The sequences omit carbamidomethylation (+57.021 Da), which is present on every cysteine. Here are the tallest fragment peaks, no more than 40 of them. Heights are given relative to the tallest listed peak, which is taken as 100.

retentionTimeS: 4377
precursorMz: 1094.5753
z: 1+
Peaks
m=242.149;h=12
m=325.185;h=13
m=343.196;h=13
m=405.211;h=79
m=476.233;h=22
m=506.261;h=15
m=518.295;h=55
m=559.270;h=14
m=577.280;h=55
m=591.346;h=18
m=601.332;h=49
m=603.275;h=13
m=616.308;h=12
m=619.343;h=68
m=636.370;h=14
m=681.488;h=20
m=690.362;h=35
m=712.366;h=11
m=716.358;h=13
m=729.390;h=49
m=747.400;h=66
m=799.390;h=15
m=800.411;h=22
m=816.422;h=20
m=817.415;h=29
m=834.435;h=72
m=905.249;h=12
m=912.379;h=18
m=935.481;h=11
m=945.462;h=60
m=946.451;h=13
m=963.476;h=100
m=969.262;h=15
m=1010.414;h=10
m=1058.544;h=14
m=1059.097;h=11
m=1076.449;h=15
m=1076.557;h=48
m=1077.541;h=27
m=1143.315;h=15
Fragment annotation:
* 242.149 = int. LQ
* 325.185 = int. QLT-H2O
* 343.196 = int. QLT
* 405.211 = b3
* 476.233 = y4
* 518.295 = b4
* 559.270 = y5-H2O
* 577.280 = y5
* 591.346 = a5
* 601.332 = b5-H2O
* 619.343 = b5
* 690.362 = y6
* 729.390 = b6-H2O
* 747.400 = b6
* 800.411 = y7-H2O
* 816.422 = b7-H2O
* 834.435 = b7
* 935.481 = a8
* 945.462 = b8-H2O
* 946.451 = b8-NH3
* 963.476 = b8
* 1076.557 = precursor-H2O
* 1077.541 = precursor-NH3
Candidates:
1. YLQLTQSEL, 99%
Mods: none; Chemical formula: C49H79N11O17; Precursor mass error: +2.3 ppm; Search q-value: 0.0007; Observed mass: 1093.568 Da; Order not fixed by the main ion series: Y1-Q3

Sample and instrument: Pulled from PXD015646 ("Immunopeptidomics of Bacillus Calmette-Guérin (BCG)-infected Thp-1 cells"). Recorded for this sample: organism: Homo sapiens infected with Mycobacterium bovis BCG; strain: THP-1; material: macrophage-like cells (PMA-differentiated); treatment: infection with BCG-GFP; extract: HLA class I-bound peptides (W6/32 immunoprecipitation); fraction: pooled even HPLC fractions. Sample preparation did not include digestion with a protease. Analysis was carried out on Orbitrap Fusion Lumos.